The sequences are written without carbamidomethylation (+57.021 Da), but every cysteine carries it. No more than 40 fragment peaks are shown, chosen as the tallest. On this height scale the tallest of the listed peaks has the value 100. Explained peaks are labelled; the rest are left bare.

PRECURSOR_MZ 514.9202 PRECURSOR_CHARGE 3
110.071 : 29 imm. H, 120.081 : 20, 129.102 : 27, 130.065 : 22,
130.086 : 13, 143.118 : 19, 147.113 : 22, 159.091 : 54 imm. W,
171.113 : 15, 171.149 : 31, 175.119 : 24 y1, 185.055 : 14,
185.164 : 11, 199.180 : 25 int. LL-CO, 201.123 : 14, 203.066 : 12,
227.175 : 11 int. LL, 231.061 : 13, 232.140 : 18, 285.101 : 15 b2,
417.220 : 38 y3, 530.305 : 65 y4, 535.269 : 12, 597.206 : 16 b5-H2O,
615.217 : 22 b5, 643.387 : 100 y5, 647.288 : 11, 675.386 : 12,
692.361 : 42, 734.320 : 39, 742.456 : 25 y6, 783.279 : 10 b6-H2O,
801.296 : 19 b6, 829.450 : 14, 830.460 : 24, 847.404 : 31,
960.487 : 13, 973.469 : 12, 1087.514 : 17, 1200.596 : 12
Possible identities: {"M(ox)HNDTWVLLNQR": "99%"}
Formula: C66H103N21O20S
Monoisotopic mass: 1541.7409 Da
Error: -1.4 ppm
Intensity explained: 48%
Residues whose order the peaks leave open: M1-H2, N3-T5, N10-Q11

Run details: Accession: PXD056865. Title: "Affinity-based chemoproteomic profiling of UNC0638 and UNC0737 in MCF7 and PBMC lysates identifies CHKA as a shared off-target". Species: Homo sapiens. Sample details: strain: peripheral blood mononuclear cells; material: whole cell lysate; extract: affinity pull-down on immobilised UNC0965 (biotinylated UNC0638). The proteins underwent trypsin digestion. The peptides were measured on Q Exactive. Peaks come from MaxQuant's processed lists, in which most multiply charged fragments are given as 1+.